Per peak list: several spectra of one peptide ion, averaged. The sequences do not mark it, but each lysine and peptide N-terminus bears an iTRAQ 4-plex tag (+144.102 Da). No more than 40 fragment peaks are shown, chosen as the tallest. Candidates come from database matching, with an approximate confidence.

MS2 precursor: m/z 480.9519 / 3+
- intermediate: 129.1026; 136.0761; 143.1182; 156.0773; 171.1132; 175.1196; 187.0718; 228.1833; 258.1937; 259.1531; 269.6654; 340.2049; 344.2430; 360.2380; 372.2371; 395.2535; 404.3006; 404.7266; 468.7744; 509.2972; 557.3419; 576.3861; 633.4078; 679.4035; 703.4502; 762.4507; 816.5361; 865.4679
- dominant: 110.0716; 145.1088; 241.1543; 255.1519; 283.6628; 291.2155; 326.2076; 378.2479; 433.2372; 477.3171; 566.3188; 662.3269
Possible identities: {"NLHGLEGVVSK": "99%"}
Modifications: only the fixed ones
Calculated mass: 1439.8340 Da
Explained intensity: 74%
Backbone bonds with an ion: 10 of 10
Identified fragments: 110.0716 Imm-H | 143.1182 internal GL-CO | 145.1088 cleaved tag | 171.1132 internal GL | 187.0718 internal EG | 255.1519 b3++ | 259.1531 b1 | 283.6628 b4++ | 291.2155 y1 | 340.2049 b5++ | 344.2430 a2 | 360.2380 y2-H2O | 372.2371 b2 | 378.2479 y2 | 404.7266 b6++ | 433.2372 b7++ | 477.3171 y3 | 509.2972 b3 | 566.3188 b4 | 576.3861 y4 | 633.4078 y5 | 679.4035 b5 | 762.4507 y6 | 865.4679 b7

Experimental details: The sample under study is from Plasmodium falciparum. Fragment ions were generated by HCD.